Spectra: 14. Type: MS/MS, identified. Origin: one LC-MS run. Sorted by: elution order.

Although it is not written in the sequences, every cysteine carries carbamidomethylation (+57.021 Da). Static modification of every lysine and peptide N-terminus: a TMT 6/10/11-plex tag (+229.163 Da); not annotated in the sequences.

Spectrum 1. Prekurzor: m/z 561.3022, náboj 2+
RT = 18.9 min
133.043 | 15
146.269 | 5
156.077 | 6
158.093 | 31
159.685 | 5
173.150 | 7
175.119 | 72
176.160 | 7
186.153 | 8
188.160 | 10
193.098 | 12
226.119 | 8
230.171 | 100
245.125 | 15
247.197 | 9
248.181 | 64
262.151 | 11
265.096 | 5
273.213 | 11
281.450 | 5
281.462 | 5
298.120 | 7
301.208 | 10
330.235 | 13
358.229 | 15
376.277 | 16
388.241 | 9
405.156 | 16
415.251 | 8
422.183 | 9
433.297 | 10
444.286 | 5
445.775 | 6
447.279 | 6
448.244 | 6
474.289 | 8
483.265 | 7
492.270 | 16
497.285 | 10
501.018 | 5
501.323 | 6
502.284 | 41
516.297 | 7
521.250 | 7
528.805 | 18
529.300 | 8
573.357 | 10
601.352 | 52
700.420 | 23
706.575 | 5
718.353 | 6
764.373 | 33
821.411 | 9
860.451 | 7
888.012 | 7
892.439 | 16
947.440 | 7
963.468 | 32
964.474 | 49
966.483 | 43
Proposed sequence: QGSVVCSR
Assignment confidence: 0.99
Modifications: only the fixed ones
Formula: C42[13C]4H81N14[15N]O15S
Calculated mass: 1120.5862 Da
Explained intensity: 50%
Cleavages seen: 7 of 7
Measured neutral mass: 1120.590 Da
Labelled peaks:
* 175.119 = y1
* 262.151 = y2
* 422.183 = y3
* 521.250 = y4
* 764.373 = y7
* 358.229 = b1
* 415.251 = b2
* 502.284 = b3
* 601.352 = b4
* 700.420 = b5
* 860.451 = b6
* 158.093 = y1-NH3
* 245.125 = y2-NH3
* 405.156 = y3-NH3
* 330.235 = a1
* 474.289 = a3
* 573.357 = a4
* 133.043 = imm C(cam)
* 230.171 = tag ion

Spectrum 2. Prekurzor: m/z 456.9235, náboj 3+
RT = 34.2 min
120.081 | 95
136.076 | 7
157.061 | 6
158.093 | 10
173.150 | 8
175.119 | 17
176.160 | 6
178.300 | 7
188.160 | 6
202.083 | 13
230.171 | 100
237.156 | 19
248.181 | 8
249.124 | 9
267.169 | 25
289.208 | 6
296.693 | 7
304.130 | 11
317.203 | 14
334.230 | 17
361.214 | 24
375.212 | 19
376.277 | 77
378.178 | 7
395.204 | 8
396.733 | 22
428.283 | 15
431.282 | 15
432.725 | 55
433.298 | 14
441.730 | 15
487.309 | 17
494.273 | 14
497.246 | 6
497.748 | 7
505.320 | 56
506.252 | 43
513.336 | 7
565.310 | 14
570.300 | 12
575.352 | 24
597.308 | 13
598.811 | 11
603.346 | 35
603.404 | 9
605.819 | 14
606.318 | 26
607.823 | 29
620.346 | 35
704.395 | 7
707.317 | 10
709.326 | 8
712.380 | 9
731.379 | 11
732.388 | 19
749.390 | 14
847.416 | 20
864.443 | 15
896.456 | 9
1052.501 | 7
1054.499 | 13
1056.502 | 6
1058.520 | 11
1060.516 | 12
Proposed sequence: SRFEDEK
Assignment confidence: 0.99
Modifications: only the fixed ones
Formula: C54[13C]8H99N13[15N]2O19
Calculated mass: 1367.7451 Da
Explained intensity: 52%
Cleavages seen: 6 of 6
Measured neutral mass: 1367.749 Da
Labelled peaks:
* 376.277 = y1
* 505.320 = y2
* 620.346 = y3
* 749.390 = y4
* 896.456 = y5
* 317.203 = b1
* 237.156 = b2^2
* 375.212 = b4^2
* 864.443 = b5
* 432.725 = b5^2
* 497.246 = b6^2
* 487.309 = y2-H2O
* 731.379 = y4-H2O
* 603.346 = b3-NH3
* 732.388 = b4-NH3
* 847.416 = b5-NH3
* 289.208 = a1
* 120.081 = imm F
* 230.171 = tag ion
* 497.748 = b6^2 isotope

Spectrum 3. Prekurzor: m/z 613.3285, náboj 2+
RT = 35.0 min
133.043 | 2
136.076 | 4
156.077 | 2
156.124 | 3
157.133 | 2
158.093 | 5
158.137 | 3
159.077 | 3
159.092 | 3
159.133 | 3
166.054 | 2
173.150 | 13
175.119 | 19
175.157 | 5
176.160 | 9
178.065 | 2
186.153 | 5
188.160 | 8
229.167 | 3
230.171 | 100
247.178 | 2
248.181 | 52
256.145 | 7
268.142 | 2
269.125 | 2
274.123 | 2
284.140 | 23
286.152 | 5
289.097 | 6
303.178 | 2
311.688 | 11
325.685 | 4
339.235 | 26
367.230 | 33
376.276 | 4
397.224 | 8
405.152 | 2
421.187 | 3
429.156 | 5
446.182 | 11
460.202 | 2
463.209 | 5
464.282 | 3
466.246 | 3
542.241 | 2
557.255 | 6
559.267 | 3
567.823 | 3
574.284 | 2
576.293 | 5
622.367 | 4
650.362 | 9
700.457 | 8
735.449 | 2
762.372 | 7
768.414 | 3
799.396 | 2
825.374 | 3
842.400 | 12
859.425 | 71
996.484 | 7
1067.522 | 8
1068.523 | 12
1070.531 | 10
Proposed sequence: HPWICQR
Assignment confidence: 0.99
Modifications: only the fixed ones
Formula: C52[13C]4H85N16[15N]O12S
Calculated mass: 1224.6389 Da
Explained intensity: 57%
Cleavages seen: 6 of 6
Measured neutral mass: 1224.642 Da
Labelled peaks:
* 175.119 = y1
* 303.178 = y2
* 463.209 = y3
* 576.293 = y4
* 762.372 = y5
* 859.425 = y6
* 367.230 = b1
* 464.282 = b2
* 650.362 = b3
* 158.093 = y1-NH3
* 286.152 = y2-NH3
* 446.182 = y3-NH3
* 559.267 = y4-NH3
* 842.400 = y6-NH3
* 339.235 = a1
* 622.367 = a3
* 397.224 = internal PWI
* 460.202 = internal WIC
* 557.255 = internal PWIC
* 133.043 = imm C(cam)
* 159.092 = imm W
* 230.171 = tag ion

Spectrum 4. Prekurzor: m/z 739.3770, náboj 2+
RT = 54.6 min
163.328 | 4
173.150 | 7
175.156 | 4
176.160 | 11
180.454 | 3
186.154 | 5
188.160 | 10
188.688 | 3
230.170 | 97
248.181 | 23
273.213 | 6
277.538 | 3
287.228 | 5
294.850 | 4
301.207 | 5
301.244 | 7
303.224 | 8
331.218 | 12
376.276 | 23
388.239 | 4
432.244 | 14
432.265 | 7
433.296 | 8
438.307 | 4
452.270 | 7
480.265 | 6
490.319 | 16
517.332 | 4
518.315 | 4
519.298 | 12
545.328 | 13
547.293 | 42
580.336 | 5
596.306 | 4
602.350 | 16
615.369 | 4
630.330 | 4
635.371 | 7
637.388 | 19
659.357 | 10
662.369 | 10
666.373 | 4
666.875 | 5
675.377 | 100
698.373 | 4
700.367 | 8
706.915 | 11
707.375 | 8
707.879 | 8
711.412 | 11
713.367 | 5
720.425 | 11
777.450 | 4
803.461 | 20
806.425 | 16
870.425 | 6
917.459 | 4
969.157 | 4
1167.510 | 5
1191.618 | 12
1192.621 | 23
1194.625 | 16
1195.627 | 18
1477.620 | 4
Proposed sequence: TTDM[Oxidation]M[Oxidation]FGGK
Assignment confidence: 0.99
Modifications: oxidation on M4 and oxidation on M5
Formula: C57[13C]8H106N12[15N]2O20S2
Calculated mass: 1476.7358 Da
Explained intensity: 36%
Cleavages seen: 7 of 8
Measured neutral mass: 1476.739 Da
Labelled peaks:
* 376.276 = y1
* 433.296 = y2
* 490.319 = y3
* 637.388 = y4
* 331.218 = b1
* 432.265 = b2
* 547.293 = b3
* 720.425 = y5-CH4SO
* 630.330 = b4-CH4SO
* 303.224 = a1
* 519.298 = a3
* 707.375 = precursor-CH4SO^2
* 230.170 = tag ion
* 707.879 = precursor-CH4SO^2 isotope

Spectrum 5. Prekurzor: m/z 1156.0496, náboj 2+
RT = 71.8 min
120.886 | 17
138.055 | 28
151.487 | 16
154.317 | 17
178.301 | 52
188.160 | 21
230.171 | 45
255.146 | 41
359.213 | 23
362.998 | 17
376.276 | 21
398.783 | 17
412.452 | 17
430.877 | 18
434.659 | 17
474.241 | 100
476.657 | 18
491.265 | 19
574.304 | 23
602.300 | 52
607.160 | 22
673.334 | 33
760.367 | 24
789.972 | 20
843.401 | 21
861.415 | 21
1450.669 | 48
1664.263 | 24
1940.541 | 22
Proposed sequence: EDQASTPGLSQASSGSCFPR
Assignment confidence: 0.90
Modifications: only the fixed ones
Formula: C92[13C]4H152N27[15N]O36S
Calculated mass: 2310.0749 Da
Explained intensity: 53%
Cleavages seen: 6 of 19
Measured neutral mass: 2310.085 Da
Labelled peaks:
* 1450.669 = y14
* 359.213 = b1
* 474.241 = b2
* 602.300 = b3
* 673.334 = b4
* 760.367 = b5
* 861.415 = b6
* 255.146 = y2-NH3
* 843.401 = b6-H2O
* 574.304 = a3
* 230.171 = tag ion

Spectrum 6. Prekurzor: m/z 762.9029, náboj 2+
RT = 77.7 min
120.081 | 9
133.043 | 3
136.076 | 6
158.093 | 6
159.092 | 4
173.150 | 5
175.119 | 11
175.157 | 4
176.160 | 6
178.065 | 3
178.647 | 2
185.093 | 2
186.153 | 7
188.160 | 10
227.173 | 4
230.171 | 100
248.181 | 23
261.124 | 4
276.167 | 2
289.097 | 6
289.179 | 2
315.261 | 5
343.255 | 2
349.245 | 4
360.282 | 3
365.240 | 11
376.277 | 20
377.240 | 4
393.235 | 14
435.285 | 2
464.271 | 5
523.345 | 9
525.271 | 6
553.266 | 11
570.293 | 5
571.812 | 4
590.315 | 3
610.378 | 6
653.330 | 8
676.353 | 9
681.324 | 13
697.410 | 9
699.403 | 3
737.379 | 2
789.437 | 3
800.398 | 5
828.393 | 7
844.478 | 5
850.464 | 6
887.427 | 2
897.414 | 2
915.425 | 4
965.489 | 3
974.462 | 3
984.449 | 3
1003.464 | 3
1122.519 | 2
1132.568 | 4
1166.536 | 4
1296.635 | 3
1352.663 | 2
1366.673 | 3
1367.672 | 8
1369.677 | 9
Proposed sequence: YCQFSSFK
Assignment confidence: 0.99
Modifications: only the fixed ones
Formula: C65[13C]8H107N13[15N]2O18S
Calculated mass: 1523.7848 Da
Explained intensity: 56%
Cleavages seen: 7 of 7
Measured neutral mass: 1523.791 Da
Labelled peaks:
* 376.277 = y1
* 523.345 = y2
* 610.378 = y3
* 697.410 = y4
* 844.478 = y5
* 1132.568 = y7
* 393.235 = b1
* 553.266 = b2
* 681.324 = b3
* 828.393 = b4
* 915.425 = b5
* 897.414 = b5-H2O
* 984.449 = b6-H2O
* 365.240 = a1
* 525.271 = a2
* 653.330 = a3
* 800.398 = a4
* 887.427 = a5
* 120.081 = imm F
* 133.043 = imm C(cam)
* 136.076 = imm Y
* 230.171 = tag ion

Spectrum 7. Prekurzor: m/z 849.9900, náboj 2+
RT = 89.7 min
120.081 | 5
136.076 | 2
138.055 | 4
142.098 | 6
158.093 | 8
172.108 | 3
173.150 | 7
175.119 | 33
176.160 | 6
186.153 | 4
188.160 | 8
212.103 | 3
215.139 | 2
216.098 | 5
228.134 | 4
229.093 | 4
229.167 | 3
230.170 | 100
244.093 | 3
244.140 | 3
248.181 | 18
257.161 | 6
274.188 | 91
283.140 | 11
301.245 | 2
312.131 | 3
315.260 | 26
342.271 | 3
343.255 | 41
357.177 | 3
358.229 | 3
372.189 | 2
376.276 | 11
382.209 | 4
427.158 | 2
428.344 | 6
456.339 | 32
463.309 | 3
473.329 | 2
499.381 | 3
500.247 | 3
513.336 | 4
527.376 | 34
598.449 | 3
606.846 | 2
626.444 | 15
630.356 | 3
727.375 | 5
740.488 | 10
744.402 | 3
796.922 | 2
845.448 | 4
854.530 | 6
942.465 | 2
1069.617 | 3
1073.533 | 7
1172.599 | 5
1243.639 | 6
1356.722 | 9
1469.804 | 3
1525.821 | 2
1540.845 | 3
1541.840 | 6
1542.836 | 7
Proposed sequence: LLAVNNTNLQDVR
Assignment confidence: 0.99
Modifications: only the fixed ones
Formula: C70[13C]4H128N21[15N]O23
Calculated mass: 1697.9627 Da
Explained intensity: 76%
Cleavages seen: 10 of 12
Measured neutral mass: 1697.965 Da
Labelled peaks:
* 175.119 = y1
* 274.188 = y2
* 630.356 = y5
* 744.402 = y6
* 845.448 = y7
* 1073.533 = y9
* 1172.599 = y10
* 1243.639 = y11
* 1356.722 = y12
* 343.255 = b1
* 456.339 = b2
* 527.376 = b3
* 626.444 = b4
* 740.488 = b5
* 854.530 = b6
* 1069.617 = b8
* 158.093 = y1-NH3
* 257.161 = y2-NH3
* 372.189 = y3-NH3
* 500.247 = y4-NH3
* 727.375 = y6-NH3
* 942.465 = y8-NH3
* 315.260 = a1
* 428.344 = a2
* 499.381 = a3
* 598.449 = a4
* 216.098 = internal NT
* 228.134 = internal NL
* 229.093 = internal NN
* 244.093 = internal QD
* 357.177 = internal LQD
* 230.170 = tag ion

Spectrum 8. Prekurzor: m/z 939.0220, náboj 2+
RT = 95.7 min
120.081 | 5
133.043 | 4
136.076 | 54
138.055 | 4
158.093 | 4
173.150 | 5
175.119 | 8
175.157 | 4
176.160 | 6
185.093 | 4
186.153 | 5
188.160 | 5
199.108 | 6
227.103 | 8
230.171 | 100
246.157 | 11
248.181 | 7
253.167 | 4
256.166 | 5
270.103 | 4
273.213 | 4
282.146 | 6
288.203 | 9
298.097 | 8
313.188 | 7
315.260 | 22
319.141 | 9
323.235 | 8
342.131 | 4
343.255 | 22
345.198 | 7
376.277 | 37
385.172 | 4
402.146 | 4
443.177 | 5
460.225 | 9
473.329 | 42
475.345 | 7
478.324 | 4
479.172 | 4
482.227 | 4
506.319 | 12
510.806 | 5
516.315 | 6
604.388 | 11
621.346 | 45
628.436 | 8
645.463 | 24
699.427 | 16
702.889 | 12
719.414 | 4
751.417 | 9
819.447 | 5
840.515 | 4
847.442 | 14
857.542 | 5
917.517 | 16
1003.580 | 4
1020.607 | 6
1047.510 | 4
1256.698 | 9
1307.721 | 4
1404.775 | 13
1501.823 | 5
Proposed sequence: IYDPEIPTDEVK
Assignment confidence: 0.99
Modifications: only the fixed ones
Formula: C80[13C]8H139N15[15N]2O27
Calculated mass: 1876.0235 Da
Explained intensity: 52%
Cleavages seen: 9 of 11
Measured neutral mass: 1876.029 Da
Labelled peaks:
* 376.277 = y1
* 475.345 = y2
* 604.388 = y3
* 719.414 = y4
* 917.517 = y6
* 1256.698 = y9
* 343.255 = b1
* 506.319 = b2
* 621.346 = b3
* 847.442 = b5
* 315.260 = a1
* 478.324 = a2
* 819.447 = a5
* 342.131 = internal DPE
* 443.177 = internal PTDE
* 136.076 = imm Y
* 230.171 = tag ion

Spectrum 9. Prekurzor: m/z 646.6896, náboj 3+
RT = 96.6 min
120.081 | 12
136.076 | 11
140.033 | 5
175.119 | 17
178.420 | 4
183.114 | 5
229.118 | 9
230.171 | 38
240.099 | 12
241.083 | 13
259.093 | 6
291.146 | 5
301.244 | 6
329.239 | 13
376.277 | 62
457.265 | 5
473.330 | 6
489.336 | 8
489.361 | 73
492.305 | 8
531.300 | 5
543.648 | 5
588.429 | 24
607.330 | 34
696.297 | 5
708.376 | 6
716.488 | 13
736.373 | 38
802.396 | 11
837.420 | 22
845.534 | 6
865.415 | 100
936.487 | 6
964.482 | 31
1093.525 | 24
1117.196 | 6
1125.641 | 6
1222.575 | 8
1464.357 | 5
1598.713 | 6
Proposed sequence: VYDEEVEEQVLK
Assignment confidence: 0.99
Modifications: only the fixed ones
Formula: C81[13C]8H142N16[15N]2O29
Calculated mass: 1937.0399 Da
Explained intensity: 81%
Cleavages seen: 11 of 11
Measured neutral mass: 1937.047 Da
Labelled peaks:
* 376.277 = y1
* 489.361 = y2
* 588.429 = y3
* 716.488 = y4
* 845.534 = y5
* 329.239 = b1
* 492.305 = b2
* 607.330 = b3
* 736.373 = b4
* 865.415 = b5
* 964.482 = b6
* 1093.525 = b7
* 1222.575 = b8
* 301.244 = a1
* 708.376 = a4
* 837.420 = a5
* 936.487 = a6
* 229.118 = internal EV
* 241.083 = internal EE-H2O
* 259.093 = internal EE
* 136.076 = imm Y
* 230.171 = tag ion

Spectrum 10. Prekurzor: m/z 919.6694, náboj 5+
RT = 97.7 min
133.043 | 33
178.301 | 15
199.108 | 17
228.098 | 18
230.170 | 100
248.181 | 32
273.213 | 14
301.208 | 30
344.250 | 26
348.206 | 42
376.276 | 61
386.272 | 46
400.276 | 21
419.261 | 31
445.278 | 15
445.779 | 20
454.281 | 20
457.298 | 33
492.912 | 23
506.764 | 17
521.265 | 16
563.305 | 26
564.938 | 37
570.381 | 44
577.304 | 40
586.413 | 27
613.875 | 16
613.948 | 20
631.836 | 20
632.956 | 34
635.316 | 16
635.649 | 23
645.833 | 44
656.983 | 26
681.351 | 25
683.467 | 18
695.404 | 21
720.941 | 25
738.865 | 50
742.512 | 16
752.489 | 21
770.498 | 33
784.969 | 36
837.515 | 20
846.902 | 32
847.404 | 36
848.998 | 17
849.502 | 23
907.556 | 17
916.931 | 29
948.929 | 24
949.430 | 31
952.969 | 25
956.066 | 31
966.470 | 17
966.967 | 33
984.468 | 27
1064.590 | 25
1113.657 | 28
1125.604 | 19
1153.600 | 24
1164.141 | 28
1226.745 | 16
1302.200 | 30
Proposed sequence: RPPDAGGCLHADTDM[Oxidation]GVLCPTGCTLQQTLLNQERPIK
Assignment confidence: 0.99
Modifications: oxidation on M15
Formula: C187[13C]8H323N55[15N]2O62S4
Calculated mass: 4593.2966 Da
Explained intensity: 57%
Cleavages seen: 19 of 36
Measured neutral mass: 4593.311 Da
Labelled peaks:
* 376.276 = y1
* 586.413 = y3
* 742.512 = y4
* 1113.657 = y7
* 1226.745 = y8
* 613.875 = y8^2
* 720.941 = y10^2
* 784.969 = y11^2
* 848.998 = y12^2
* 956.066 = y14^2
* 1064.590 = y16^2
* 386.272 = b1
* 695.404 = b4
* 348.206 = b4^2
* 1153.600 = b9
* 577.304 = b9^2
* 645.833 = b10^2
* 681.351 = b11^2
* 738.865 = b12^2
* 492.912 = b12^3
* 846.902 = b14^2
* 564.938 = b14^3
* 613.948 = b15^3
* 948.929 = b16^2
* 632.956 = b16^3
* 1125.604 = a9
* 199.108 = internal PT
* 133.043 = imm C(cam)
* 230.170 = tag ion
* 847.404 = b14^2 isotope
* 849.502 = y12^2 isotope
* 949.430 = b16^2 isotope

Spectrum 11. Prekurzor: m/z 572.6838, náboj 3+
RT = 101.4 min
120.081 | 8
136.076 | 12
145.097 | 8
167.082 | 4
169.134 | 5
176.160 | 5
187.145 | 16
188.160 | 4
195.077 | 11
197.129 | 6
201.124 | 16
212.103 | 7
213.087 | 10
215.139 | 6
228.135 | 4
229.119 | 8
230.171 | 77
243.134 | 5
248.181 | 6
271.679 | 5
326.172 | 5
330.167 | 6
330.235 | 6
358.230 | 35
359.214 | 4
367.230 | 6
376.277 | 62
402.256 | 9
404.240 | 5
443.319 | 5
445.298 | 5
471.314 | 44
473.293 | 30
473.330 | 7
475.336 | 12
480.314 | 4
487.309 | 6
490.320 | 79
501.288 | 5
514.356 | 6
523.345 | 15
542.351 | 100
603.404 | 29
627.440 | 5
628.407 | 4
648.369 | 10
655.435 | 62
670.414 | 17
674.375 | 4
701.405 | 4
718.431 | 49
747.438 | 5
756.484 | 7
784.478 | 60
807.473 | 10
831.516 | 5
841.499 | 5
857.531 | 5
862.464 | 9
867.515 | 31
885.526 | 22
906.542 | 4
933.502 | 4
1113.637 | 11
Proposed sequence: QLALETIDINK
Assignment confidence: 0.99
Modifications: only the fixed ones
Formula: C71[13C]8H136N16[15N]2O23
Calculated mass: 1715.0235 Da
Explained intensity: 77%
Cleavages seen: 10 of 10
Measured neutral mass: 1715.030 Da
Labelled peaks:
* 376.277 = y1
* 490.320 = y2
* 603.404 = y3
* 718.431 = y4
* 831.516 = y5
* 358.230 = b1
* 471.314 = b2
* 542.351 = b3
* 655.435 = b4
* 784.478 = b5
* 885.526 = b6
* 1113.637 = b8
* 473.293 = y2-NH3
* 701.405 = y4-NH3
* 867.515 = b6-H2O
* 330.235 = a1
* 443.319 = a2
* 514.356 = a3
* 627.440 = a4
* 756.484 = a5
* 857.531 = a6
* 187.145 = internal TI-CO
* 197.129 = internal TI-H2O
* 201.124 = internal ID-CO
* 215.139 = internal TI
* 228.135 = internal IN
* 229.119 = internal ID
* 243.134 = internal LE
* 330.167 = internal TID
* 230.171 = tag ion

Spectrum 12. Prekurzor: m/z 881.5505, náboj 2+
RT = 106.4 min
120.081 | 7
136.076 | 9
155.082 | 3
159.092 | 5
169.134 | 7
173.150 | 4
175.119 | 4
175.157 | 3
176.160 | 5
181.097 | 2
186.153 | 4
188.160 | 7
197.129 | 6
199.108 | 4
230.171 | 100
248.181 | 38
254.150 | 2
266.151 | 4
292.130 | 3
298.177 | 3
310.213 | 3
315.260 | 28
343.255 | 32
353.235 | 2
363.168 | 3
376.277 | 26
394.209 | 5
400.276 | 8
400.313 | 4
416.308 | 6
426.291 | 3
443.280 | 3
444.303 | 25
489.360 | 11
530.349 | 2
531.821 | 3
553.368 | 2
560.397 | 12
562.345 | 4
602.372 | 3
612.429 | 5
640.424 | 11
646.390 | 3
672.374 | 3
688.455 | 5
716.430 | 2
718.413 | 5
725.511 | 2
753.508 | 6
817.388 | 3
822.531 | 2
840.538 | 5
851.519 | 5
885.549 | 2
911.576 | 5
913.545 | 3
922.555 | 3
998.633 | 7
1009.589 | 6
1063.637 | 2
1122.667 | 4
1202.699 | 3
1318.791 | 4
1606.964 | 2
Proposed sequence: ITPVLSAYQALK
Assignment confidence: 0.99
Modifications: only the fixed ones
Formula: C77[13C]8H142N16[15N]2O21
Calculated mass: 1761.0806 Da
Explained intensity: 70%
Cleavages seen: 10 of 11
Measured neutral mass: 1761.086 Da
Labelled peaks:
* 376.277 = y1
* 489.360 = y2
* 560.397 = y3
* 688.455 = y4
* 851.519 = y5
* 922.555 = y6
* 1009.589 = y7
* 1122.667 = y8
* 1318.791 = y10
* 343.255 = b1
* 444.303 = b2
* 640.424 = b4
* 753.508 = b5
* 840.538 = b6
* 911.576 = b7
* 1202.699 = b9
* 602.372 = y9-H2O^2
* 426.291 = b2-H2O
* 822.531 = b6-H2O
* 315.260 = a1
* 416.308 = a2
* 612.429 = a4
* 725.511 = a5
* 169.134 = internal PV-CO
* 181.097 = internal TP-H2O
* 197.129 = internal PV
* 199.108 = internal TP
* 292.130 = internal YQ
* 298.177 = internal TPV
* 310.213 = internal PVL
* 363.168 = internal AYQ
* 136.076 = imm Y
* 230.171 = tag ion

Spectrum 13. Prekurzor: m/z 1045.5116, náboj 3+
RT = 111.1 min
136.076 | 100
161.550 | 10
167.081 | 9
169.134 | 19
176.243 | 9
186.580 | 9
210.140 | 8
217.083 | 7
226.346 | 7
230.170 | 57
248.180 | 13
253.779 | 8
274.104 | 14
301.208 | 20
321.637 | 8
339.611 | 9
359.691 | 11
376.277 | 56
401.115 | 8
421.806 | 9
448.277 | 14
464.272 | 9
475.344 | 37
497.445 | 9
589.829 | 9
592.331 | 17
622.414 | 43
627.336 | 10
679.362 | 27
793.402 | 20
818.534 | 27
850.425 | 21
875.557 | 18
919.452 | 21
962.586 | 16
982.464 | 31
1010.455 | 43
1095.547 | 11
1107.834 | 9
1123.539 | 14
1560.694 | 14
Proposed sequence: AFGSSGGGCISEGYAYYTDSGPVFVK
Assignment confidence: 0.99
Modifications: only the fixed ones
Formula: C136[13C]8H210N30[15N]2O44S
Calculated mass: 3133.5108 Da
Explained intensity: 74%
Cleavages seen: 15 of 25
Measured neutral mass: 3133.513 Da
Labelled peaks:
* 376.277 = y1
* 475.344 = y2
* 622.414 = y3
* 818.534 = y5
* 875.557 = y6
* 962.586 = y7
* 589.829 = y9^2
* 301.208 = b1
* 448.277 = b2
* 592.331 = b4
* 679.362 = b5
* 793.402 = b7
* 850.425 = b8
* 1010.455 = b9
* 1123.539 = b10
* 982.464 = a9
* 1095.547 = a10
* 217.083 = internal SE
* 274.104 = internal SEG
* 136.076 = imm Y
* 230.170 = tag ion

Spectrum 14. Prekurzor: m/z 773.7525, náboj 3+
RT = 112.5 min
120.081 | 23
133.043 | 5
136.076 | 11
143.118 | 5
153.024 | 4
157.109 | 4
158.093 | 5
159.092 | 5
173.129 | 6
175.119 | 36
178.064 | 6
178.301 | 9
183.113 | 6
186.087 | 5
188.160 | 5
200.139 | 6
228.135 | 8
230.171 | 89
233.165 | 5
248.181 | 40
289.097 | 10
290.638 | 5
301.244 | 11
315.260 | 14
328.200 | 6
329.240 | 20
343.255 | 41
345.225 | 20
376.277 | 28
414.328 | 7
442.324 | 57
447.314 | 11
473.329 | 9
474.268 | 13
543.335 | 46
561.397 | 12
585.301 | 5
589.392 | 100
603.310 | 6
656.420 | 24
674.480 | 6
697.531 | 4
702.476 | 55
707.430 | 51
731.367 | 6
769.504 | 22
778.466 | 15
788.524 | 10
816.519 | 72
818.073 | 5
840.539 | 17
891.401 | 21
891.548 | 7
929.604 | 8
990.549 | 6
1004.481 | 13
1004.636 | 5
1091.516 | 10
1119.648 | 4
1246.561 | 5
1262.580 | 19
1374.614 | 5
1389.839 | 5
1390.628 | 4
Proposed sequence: LVFLNLQGNSLCQEEGIR
Assignment confidence: 0.99
Modifications: only the fixed ones
Formula: C98[13C]4H168N27[15N]O31S
Calculated mass: 2318.2256 Da
Explained intensity: 63%
Cleavages seen: 15 of 17
Measured neutral mass: 2318.236 Da
Labelled peaks:
* 175.119 = y1
* 345.225 = y3
* 474.268 = y4
* 603.310 = y5
* 731.367 = y6
* 891.401 = y7
* 1004.481 = y8
* 1091.516 = y9
* 1262.580 = y11
* 1390.628 = y12
* 343.255 = b1
* 442.324 = b2
* 589.392 = b3
* 702.476 = b4
* 816.519 = b5
* 929.604 = b6
* 157.109 = y1-H2O
* 158.093 = y1-NH3
* 328.200 = y3-NH3
* 585.301 = y5-H2O
* 315.260 = a1
* 414.328 = a2
* 561.397 = a3
* 674.480 = a4
* 788.524 = a5
* 186.087 = internal QG
* 200.139 = internal LN-CO
* 228.135 = internal LN
* 289.097 = internal CQ
* 120.081 = imm F
* 133.043 = imm C(cam)
* 230.171 = tag ion
Probably mixed in: VVDLLAPYAK (2+, m/z 773.99): y1 376.277, y2 447.314, b3 543.335, b4 656.420, y4 707.430, b5 769.504, y5 778.466, b6 840.539, y6 891.548, y7 1004.636

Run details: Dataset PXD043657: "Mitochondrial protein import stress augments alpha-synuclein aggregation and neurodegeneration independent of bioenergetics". Sample from Mus musculus. Protease used: trypsin. Spectrometer: Orbitrap Fusion Lumos.